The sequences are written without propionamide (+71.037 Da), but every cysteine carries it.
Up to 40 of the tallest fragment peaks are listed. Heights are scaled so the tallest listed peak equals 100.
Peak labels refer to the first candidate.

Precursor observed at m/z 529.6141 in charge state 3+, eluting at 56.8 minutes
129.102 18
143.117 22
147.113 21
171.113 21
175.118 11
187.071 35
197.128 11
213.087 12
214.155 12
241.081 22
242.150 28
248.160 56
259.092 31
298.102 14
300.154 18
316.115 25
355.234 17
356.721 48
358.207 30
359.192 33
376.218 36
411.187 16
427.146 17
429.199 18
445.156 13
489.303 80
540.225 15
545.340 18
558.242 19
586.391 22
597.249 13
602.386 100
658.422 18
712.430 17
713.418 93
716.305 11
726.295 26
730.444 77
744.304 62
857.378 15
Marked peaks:
147.113,y1 +K
248.160,y2 +T
376.218,y3 +Q
489.303,y4 +L
602.386,y5 +L
730.444,y6 +Q
171.113,b2 +LG
300.154,b3 +E
429.199,b4 +E
558.242,b5 +E
744.304,b7 +EG
129.102,y1-H2O
358.207,y3-H2O
359.192,y3-NH3
712.430,y6-H2O
713.418,y6-NH3
356.721,y6-H2O^2
411.187,b4-H2O
540.225,b5-H2O
726.295,b7-H2O
143.117,a2
716.305,a7
187.071,internal-GE
214.155,internal-IQ-CO
241.081,internal-EE-H2O
242.150,internal-IQ
259.092,internal-EE
298.102,internal-GEE-H2O
316.115,internal-GEE
355.234,internal-IQL
445.156,internal-GEEE
Best match: LGEEEEGIQLLQTK [0.99]
Chemical formula: C68H115N17O26 | Share of listed intensity explained: 88% | Backbone bonds with an ion: 11 of 13 | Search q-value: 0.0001 | Protein match: Receptor for retinol uptake STRA6 (STRA6, Q0V8E7) | Position in protein: 607-620 | Species: Bos taurus | Order taken from the database: L1-G2, E6-G7

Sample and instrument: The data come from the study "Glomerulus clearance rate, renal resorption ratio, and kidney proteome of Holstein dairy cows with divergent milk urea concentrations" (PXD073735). Species: Bos taurus. Sample conditions: strain: German Holstein; material: kidney cortex and medulla; medium: total mixed ration, 15% crude protein. The digest was prepared with trypsin. The instrument was Q Exactive HF.